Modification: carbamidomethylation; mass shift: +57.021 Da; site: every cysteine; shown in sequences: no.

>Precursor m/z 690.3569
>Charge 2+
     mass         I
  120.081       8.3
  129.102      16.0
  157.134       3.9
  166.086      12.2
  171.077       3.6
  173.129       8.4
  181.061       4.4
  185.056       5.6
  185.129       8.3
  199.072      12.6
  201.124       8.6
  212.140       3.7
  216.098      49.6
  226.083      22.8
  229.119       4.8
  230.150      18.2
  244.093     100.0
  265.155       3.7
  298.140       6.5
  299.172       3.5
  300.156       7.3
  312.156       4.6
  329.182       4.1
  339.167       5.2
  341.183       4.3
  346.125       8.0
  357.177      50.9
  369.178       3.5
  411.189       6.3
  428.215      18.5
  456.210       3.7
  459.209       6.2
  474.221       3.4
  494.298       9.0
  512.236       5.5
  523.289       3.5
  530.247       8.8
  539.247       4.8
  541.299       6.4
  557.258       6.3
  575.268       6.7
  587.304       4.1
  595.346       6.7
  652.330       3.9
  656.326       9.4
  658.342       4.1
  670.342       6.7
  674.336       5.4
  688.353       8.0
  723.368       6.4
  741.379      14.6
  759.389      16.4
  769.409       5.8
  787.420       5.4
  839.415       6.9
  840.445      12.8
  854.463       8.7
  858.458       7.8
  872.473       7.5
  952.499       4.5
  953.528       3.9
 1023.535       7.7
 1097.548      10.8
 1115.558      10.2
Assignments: 166.086 y_1, 265.155 y_2, 494.298 y_4, 595.346 y_5, 839.415 y_7, 952.499 y_8, 1023.535 y_9, 244.093 b_2, 357.177 b_3, 428.215 b_4, 541.299 b_5, 656.326 b_6, 1115.558 b_10, 226.083 b_2-H2O, 339.167 b_3-H2O, 411.189 b_4-NH3, 523.289 b_5-H2O, 1097.548 b_10-H2O, 216.098 a_2, 329.182 a_3, 157.134 int(IA-CO), 173.129 int(TV-CO), 185.129 int(IA), 201.124 int(TV), 212.140 int(TK-H2O), 229.119 int(LD), 230.150 int(TK), 300.156 int(ALD), 346.125 int(DET), 459.209 int(LDET), 474.221 int(DETK), 120.081 F immonium
Putative peptide: NEIALDETKTVF, probability 0.99
Modifications: none
Mass error: +0.9 ppm
Matched intensity: 66%
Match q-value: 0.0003
Protein match: Protein disulfide-isomerase 1 (pdi-1, Q17967)
Observed mass: 1378.699 Da

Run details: The sample was prepared from Caenorhabditis elegans. Conditions of this sample: strain: syp-4::ha(ie29); gfp::cosa-1(meIs8); genotype: HA-tagged SYP-4, GFP-tagged COSA-1; material: meiotic nuclei from germline; time: young adult (48 hours after L1); medium: peptone-enriched nematode growth medium with E. coli OP50; treatment: bait: anti-HA antibody (SYP-4::HA); extract: anti-HA immunoprecipitation, in-gel digestion. Peptides were generated by digestion with chymotrypsin.